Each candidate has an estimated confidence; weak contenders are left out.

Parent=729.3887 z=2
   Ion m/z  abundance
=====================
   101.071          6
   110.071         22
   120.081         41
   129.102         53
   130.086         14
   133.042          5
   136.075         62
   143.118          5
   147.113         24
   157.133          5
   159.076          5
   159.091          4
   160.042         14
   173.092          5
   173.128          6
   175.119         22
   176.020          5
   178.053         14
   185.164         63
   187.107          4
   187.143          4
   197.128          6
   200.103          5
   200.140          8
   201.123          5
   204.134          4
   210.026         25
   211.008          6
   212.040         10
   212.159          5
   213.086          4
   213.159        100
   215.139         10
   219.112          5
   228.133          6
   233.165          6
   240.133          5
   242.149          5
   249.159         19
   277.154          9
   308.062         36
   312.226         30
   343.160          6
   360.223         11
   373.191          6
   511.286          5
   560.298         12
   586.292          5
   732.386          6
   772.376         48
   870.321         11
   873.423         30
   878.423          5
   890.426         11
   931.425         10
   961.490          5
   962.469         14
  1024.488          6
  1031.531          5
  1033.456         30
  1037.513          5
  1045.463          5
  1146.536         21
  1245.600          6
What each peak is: 147.113: y1+, 360.223: y4+, 560.298: y6+, 772.376: y8+, 873.423: y9+, 1033.456: y10+, 1146.536: y11+, 1245.600: y12+, 213.159: b2+, 312.226: b3+, 129.102: y1-H2O+, 130.086: y1-NH3+, 201.123: y2-NH3+, 185.164: a2+, 213.086: PD internal, 343.160: AEAA internal, 133.042: immonium C(cam)
Proposed peptide: VLVLC[Carbamidomethyl]TPDAEAAAK
P(correct): 0.99
Close rivals: none
Mods: carbamidomethylation on C5 | Elemental formula: C63H108N16O21S | Calculated mass: 1456.7596 Da | Explained intensity: 48% | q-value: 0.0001 | Measured neutral mass: 1456.763 Da | Order not shown by the fragments: V1-L2, P7-D8, A9-E10

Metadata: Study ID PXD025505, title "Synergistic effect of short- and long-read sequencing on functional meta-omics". Experimental condition: organism: human gut metagenome; material: feces; clinical group: healthy; extract: protein fraction from sequential DNA/RNA/protein extraction, in-gel tryptic digest. Protease: trypsin. Source instrument: Q Exactive HF.